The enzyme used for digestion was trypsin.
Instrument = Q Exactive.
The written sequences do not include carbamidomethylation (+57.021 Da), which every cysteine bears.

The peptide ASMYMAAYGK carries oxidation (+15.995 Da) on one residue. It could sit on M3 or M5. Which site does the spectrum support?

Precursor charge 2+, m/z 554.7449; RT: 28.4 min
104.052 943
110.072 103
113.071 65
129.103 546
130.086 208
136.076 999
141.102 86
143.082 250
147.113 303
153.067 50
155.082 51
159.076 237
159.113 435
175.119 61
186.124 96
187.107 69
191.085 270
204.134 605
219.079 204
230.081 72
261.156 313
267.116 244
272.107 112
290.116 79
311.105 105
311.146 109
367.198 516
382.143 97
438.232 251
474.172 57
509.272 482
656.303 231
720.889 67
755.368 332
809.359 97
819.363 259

M5, not M3, is consistent with b3 at 290.116, y6 at 656.303 and y7 at 819.363. The modification is on M5: ASMYM(ox)AAYGK.

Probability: 99%
Assignments: 136.08 = Imm-Y, 104.05 = Imm-M, 204.13 = y2, 129.10 = y1-H2O, 367.20 = y3, 509.27 = y5, 755.37 = y7-CH4SO, 147.11 = y1, 191.09 = int. SM-CO, 819.36 = y7, 438.23 = y4, 143.08 = int. AA, 159.08 = b2, 656.30 = y6, 130.09 = y1-NH3, 219.08 = int. SM, 272.11 = b3-H2O, 311.11 = int. YM(ox), 382.14 = int. SMY, 186.12 = y2-H2O, 290.12 = b3, 187.11 = y2-NH3